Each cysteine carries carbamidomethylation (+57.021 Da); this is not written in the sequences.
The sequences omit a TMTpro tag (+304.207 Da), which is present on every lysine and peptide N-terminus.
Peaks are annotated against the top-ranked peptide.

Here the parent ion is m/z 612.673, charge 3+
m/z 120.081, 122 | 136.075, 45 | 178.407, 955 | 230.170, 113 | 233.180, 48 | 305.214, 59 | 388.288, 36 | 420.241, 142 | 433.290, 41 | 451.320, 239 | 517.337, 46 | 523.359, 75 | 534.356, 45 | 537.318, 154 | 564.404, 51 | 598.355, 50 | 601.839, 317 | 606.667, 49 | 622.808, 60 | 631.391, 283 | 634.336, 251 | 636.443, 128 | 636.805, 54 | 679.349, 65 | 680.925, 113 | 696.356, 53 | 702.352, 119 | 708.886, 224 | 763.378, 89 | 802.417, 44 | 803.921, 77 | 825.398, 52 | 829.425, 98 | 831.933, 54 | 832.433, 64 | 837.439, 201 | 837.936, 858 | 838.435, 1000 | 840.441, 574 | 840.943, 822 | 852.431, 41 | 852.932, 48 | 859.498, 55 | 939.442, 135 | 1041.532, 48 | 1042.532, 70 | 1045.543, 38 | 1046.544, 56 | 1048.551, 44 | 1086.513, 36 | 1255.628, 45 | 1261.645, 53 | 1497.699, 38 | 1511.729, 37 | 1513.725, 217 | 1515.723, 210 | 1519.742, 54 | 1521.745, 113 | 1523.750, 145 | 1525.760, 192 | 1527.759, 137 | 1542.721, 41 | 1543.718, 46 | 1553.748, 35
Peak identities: no ion series assigned
Ranking: not identified

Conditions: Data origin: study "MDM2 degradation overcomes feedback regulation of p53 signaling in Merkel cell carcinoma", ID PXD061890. The sample comes from Homo sapiens. Proteins were subjected to digestion with trypsin. Acquisition: HCD on Orbitrap Fusion Lumos.